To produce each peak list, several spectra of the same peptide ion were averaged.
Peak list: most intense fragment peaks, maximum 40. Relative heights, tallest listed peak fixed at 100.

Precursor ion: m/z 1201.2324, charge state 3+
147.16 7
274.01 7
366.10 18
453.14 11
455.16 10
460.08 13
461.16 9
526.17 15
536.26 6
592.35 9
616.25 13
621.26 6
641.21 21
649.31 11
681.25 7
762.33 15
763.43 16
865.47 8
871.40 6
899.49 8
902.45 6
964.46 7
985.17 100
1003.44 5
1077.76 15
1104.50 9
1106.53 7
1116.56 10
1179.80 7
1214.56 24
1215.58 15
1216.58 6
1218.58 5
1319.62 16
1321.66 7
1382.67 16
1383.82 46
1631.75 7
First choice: IHDLIGIHTDVPAPDM[Oxidation]GTN[Deamidated]SQTM[Oxidation]AWILDEYSK
P(correct): 0.45
Other contenders: IHDLIGIHTDVPAPDM[Oxidation]GTNSQ[Deamidated]TM[Oxidation]AWILDEYSK (prob. 0.35); something unlisted (prob. 0.20)
Protein match: Glutamate dehydrogenase (GDH1, Q43260)
Taxon: Zea mays
Assignments (best match): 147.16 y1, 366.10 b3, 526.17 y4, 592.35 b5, 621.26 a6, 641.21 y5, 649.31 b6, 762.33 b7, 899.49 b8, 902.45 y15(2+), 985.17 y26(3+), 1214.56 b11, 1215.58 b11 iso1, 1382.67 b13

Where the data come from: The sample was sourced from Zea mays. These are HCD spectra. Expect fragment mass errors of up to 0.5 m/z.